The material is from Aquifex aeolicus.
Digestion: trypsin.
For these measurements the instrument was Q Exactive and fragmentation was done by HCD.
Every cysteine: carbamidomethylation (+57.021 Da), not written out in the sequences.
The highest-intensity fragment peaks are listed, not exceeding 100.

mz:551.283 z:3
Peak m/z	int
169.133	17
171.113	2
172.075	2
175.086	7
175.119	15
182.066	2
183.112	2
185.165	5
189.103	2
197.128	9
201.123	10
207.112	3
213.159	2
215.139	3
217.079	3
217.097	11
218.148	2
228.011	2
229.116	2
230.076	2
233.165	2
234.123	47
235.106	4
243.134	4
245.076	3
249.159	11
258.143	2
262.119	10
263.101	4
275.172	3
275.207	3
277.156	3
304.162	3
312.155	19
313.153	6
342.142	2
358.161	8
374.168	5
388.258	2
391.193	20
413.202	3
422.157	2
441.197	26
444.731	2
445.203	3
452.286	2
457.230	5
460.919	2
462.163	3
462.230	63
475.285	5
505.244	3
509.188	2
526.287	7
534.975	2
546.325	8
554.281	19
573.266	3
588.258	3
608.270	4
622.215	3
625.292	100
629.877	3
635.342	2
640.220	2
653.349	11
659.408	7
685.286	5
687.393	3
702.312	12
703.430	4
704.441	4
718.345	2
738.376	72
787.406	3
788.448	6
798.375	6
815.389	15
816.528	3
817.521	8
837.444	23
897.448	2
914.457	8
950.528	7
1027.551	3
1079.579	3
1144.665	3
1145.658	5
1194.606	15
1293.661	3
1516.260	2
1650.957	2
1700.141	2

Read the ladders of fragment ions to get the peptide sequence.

The precursor ion at m/z 551.283 carries charge 3+, so its neutral mass is 1650.827 Da.

y ladder as read from the C-terminus, with water plus a proton (19.018) as the base:
y1 175.119: +156.101 = R
y2 304.162: +129.043 = E
y3 391.193: +87.031 = S
y4 462.230: +71.037 = A
y5 625.292: +163.062 = Y
y6 738.376: +113.084 = L/I
y7 837.444: +99.068 = V
y8 950.528: +113.084 = L/I
y9 1079.579: +129.051 = E
y10 1194.606: +115.027 = D
y11 1293.661: +99.055 = V
From the final y ion to the whole peptide (MH+): 358.17 = an unassigned stretch

The b-ion series, read from the N-terminus, with a start of 1.007 (one proton):
b2 262.119: +261.112 = a mass that would fit F + N
b 573.266: +311.147 = an unassigned stretch
b 702.312: +129.046 = E
b 815.389: +113.077 = L/I
b 914.457: +99.068 = V
b 1027.551: +113.094 = L/I

From b 262.119, y 1293.661 and the neutral mass: 97.06 = P

What the steps support is <261.112>PVDELVLYASER; they leave the rest open. Each L may be isoleucine.

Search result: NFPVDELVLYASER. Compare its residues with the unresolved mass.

- NF: calculated 261.111, observed 261.112
Whole peptide: calculated 1650.825 Da, measured 1650.827.

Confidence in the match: almost certain
Fragment assignments: {"y1": 175.119, "y2": 304.162, "y3": 391.193, "y4": 462.230, "y5": 625.292, "y5++": 313.153, "y6": 738.376, "y7": 837.444, "y8": 950.528, "y9": 1079.579, "y10": 1194.606, "y11": 1293.661, "b2": 262.119, "b5": 573.266, "b6": 702.312, "b7": 815.389, "b8": 914.457, "b9": 1027.551, "y3-NH3": 374.168, "y4-NH3": 445.203, "y5-NH3": 608.270, "b3-NH3": 342.142, "b6-NH3": 685.286, "b7-NH3": 798.375, "a2": 234.123, "int PV-CO": 169.133, "int LV-CO": 185.165, "int PV": 197.128, "int YA-CO": 207.112, "int LV": 213.159, "int EL-CO": 215.139, "int YA": 235.106, "int EL": 243.134, "int DE": 245.076, "int LY-CO": 249.159, "int LY": 277.156, "int PVD": 312.155, "int DEL": 358.161, "int PVDE": 441.197, "int VDEL": 457.230, "int PVDEL": 554.281, "int PVDELV": 653.349}